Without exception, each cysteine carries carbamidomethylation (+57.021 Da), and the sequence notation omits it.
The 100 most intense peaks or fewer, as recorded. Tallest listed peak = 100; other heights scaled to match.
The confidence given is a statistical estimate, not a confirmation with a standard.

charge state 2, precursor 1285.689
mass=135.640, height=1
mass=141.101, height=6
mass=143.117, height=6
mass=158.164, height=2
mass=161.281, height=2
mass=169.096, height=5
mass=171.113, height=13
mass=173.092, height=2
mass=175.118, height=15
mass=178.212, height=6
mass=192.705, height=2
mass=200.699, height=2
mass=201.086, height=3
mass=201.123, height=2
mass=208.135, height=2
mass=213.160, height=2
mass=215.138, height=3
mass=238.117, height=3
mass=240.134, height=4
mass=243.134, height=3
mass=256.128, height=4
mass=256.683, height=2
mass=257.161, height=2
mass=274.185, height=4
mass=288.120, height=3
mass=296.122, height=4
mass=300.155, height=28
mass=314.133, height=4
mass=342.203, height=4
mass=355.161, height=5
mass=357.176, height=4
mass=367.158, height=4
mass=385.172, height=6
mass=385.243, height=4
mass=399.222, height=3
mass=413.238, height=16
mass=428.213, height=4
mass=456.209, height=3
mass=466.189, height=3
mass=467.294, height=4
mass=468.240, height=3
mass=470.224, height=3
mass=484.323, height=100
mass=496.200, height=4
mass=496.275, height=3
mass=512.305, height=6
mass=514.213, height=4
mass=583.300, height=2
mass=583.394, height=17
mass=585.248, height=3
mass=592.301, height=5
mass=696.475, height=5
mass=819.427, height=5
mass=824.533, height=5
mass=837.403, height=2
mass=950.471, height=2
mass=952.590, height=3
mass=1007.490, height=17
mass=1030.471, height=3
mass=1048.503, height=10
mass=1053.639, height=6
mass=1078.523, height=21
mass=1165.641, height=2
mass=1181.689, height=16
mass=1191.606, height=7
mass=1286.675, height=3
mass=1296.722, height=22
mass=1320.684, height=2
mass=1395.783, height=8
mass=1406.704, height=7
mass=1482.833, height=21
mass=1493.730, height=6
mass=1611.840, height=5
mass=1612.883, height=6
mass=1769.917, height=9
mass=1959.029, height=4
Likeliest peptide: AVEIVTSTSAESVDQTQQLVPLVR, probability 0.99
Mods: none
Formula: C110H188N30O40
Theoretical neutral mass: 2569.3599 Da
Matched intensity: 61%
Bonds covered: 17 of 23
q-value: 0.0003
Observed mass: 2569.363 Da
Peak annotations: 484.32: y4, 300.16: b3, 1296.72: y11, 1482.83: y13, 583.39: y5, 1181.69: y10, 413.24: b4, 175.12: y1, 171.11: b2, 1769.92: y16, 1395.78: y12, 143.12: a2, 1053.64: y9, 512.31: b5, 696.48: y6, 824.53: y7, 467.29: y4-NH3, 274.19: y2, 342.20: int(VEI), 385.24: a4, 952.59: y8, 201.09: int(AE), 288.12: int(SAE), 215.14: int(EI-CO), 243.13: int(EI), 201.12: int(VT), 257.16: y2-NH3, 213.16: int(IV), 173.09: int(AE-CO)

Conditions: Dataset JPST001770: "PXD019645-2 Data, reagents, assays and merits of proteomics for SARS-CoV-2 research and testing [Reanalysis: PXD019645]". The peptides come from proteins digested with trypsin. Acquired on Orbitrap Fusion Lumos.